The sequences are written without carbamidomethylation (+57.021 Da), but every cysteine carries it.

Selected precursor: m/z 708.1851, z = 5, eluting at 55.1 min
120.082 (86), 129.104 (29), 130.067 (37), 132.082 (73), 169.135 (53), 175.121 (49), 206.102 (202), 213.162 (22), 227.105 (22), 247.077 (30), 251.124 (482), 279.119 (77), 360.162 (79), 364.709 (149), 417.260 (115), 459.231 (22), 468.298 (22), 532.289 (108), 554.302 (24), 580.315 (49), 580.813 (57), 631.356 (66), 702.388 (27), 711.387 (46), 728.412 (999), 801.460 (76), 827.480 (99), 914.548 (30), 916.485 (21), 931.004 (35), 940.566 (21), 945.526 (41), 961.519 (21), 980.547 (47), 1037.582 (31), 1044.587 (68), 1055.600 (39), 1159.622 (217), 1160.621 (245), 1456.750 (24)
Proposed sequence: MFPTIRVSFSGVDPEAKYIVLMDIVPVDNKR, probability 0.90
Modified residues: none
Chemical formula: C161H258N40O45S2
Precursor error: +9.0 ppm
Cleavages seen: 9 of 30
Protein match: T-box transcription factor TBX20 (TBX20, Q9UMR3)
Taxon: Homo sapiens
Precursor neutral mass: 3535.889 Da
What each peak is: 175.121 = y1, 417.260 = y3, 532.289 = y4, 631.356 = y5, 728.412 = y6, 364.709 = y6^2, 827.480 = y7, 940.566 = y8, 1055.600 = y9, 279.119 = b2, 711.387 = y6-17, 1037.582 = y9-18, 251.124 = a2, 213.162 = int(IV), 227.105 = int(PE), 247.077 = int(MD), 360.162 = int(LMD), 459.231 = int(VLMD), 468.298 = int(PTIR), 554.302 = int(PVDNK), 702.388 = int(PEAKYI), 120.082 = Imm-F

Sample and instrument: This sample is of Homo sapiens origin. Digestion enzyme: trypsin. Tandem mass spectra were obtained by HCD.